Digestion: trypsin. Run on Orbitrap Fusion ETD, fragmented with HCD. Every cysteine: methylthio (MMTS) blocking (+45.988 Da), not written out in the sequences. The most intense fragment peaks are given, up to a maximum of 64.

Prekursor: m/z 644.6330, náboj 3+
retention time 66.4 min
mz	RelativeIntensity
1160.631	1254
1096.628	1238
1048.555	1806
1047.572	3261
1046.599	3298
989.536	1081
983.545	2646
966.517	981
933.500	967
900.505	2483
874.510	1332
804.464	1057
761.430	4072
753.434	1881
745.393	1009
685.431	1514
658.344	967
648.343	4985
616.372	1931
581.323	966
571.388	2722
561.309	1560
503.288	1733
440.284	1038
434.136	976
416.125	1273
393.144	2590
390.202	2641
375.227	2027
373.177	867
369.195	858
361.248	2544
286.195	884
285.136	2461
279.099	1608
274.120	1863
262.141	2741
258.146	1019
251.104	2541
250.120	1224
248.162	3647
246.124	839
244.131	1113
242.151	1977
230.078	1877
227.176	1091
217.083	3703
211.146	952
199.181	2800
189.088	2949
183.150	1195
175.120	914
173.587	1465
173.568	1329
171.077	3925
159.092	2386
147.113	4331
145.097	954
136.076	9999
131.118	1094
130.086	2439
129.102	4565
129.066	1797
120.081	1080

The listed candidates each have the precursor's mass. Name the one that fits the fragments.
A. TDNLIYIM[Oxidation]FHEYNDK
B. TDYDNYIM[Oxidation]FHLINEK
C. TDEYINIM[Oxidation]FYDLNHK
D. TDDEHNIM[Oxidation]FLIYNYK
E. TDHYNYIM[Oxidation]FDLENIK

The answer is B, TDYDNYIM[Oxidation]FHLINEK.

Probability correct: 99%
Annotated peaks: 147.113 (y1) | 390.202 (y3) | 503.288 (y4) | 616.372 (y5) | 753.434 (y6) | 900.505 (y7) | 1160.631 (y9) | 217.083 (b2) | 129.102 (y1-H2O) | 130.086 (y1-NH3) | 258.146 (y2-H2O) | 373.177 (y3-NH3) | 983.545 (y8-CH4SO) | 1096.628 (y9-CH4SO) | 189.088 (a2) | 393.144 (internal YDN) | 120.081 (imm(F)) | 136.076 (imm(Y))